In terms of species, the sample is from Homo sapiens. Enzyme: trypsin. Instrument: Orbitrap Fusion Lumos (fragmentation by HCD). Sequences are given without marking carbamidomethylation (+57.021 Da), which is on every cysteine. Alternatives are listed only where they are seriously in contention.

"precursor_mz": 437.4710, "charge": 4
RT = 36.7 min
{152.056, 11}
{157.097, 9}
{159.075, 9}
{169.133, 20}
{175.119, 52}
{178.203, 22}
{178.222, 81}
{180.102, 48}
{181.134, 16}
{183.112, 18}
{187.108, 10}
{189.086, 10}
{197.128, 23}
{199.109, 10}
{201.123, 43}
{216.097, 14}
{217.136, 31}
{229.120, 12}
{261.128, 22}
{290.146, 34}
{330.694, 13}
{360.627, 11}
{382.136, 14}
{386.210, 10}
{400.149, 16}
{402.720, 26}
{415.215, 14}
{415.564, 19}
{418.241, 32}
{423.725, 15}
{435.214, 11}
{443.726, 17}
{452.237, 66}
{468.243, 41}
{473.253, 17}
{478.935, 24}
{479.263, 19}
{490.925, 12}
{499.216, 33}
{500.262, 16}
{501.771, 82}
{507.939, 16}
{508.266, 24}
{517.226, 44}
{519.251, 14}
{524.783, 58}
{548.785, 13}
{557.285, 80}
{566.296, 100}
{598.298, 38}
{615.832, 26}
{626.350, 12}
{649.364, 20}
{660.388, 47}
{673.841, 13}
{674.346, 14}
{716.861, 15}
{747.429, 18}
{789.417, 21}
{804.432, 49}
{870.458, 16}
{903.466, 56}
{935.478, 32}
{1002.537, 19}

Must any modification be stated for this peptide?
Yes - a diglycine remnant of ubiquitin on K12.

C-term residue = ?
That is arginine (R).

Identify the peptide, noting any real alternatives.
VGGTSDVEVNEK(gg)KDR, strong; alternatively VGGTSDVEVNEKK(gg)DR, very weak

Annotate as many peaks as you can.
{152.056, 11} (unknown)
{157.097, 9} (b2)
{159.075, 9} (internal GT)
{169.133, 20} (unknown)
{175.119, 52} (y1)
{178.203, 22} (unknown)
{178.222, 81} (unknown)
{180.102, 48} (unknown)
{181.134, 16} (unknown)
{183.112, 18} (unknown)
{187.108, 10} (unknown)
{189.086, 10} (internal TS)
{197.128, 23} (unknown)
{199.109, 10} (unknown)
{201.123, 43} (internal VE-CO)
{216.097, 14} (internal GGT)
{217.136, 31} (unknown)
{229.120, 12} (internal VE)
{261.128, 22} (unknown)
{290.146, 34} (y2)
{330.694, 13} (y4²⁺)
{360.627, 11} (unknown)
{382.136, 14} (unknown)
{386.210, 10} (y5-H2O²⁺)
{400.149, 16} (unknown)
{402.720, 26} (unknown)
{415.215, 14} (unknown)
{415.564, 19} (unknown)
{418.241, 32} (y3)
{423.725, 15} (unknown)
{435.214, 11} (unknown)
{443.726, 17} (y6-NH3²⁺)
{452.237, 66} (y6²⁺)
{468.243, 41} (unknown)
{473.253, 17} (unknown)
{478.935, 24} (unknown)
{479.263, 19} (unknown)
{490.925, 12} (unknown)
{499.216, 33} (b6-H2O)
{500.262, 16} (unknown)
{501.771, 82} (y7²⁺)
{507.939, 16} (unknown)
{508.266, 24} (unknown)
{517.226, 44} (b6)
{519.251, 14} (unknown)
{524.783, 58} (unknown)
{548.785, 13} (unknown)
{557.285, 80} (y8-H2O²⁺)
{566.296, 100} (y8²⁺)
{598.298, 38} (unknown)
{615.832, 26} (y9²⁺)
{626.350, 12} (unknown)
{649.364, 20} (unknown)
{660.388, 47} (y4)
{673.841, 13} (unknown)
{674.346, 14} (unknown)
{716.861, 15} (y11²⁺)
{747.429, 18} (unknown)
{789.417, 21} (y5)
{804.432, 49} (unknown)
{870.458, 16} (unknown)
{903.466, 56} (y6)
{935.478, 32} (unknown)
{1002.537, 19} (y7)

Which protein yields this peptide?
60 kDa heat shock protein, mitochondrial (HSPD1, P10809), residues 406 to 420.

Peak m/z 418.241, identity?
The peak at m/z 418.241 is y3: the last 3 residues (KDR), charge 1+.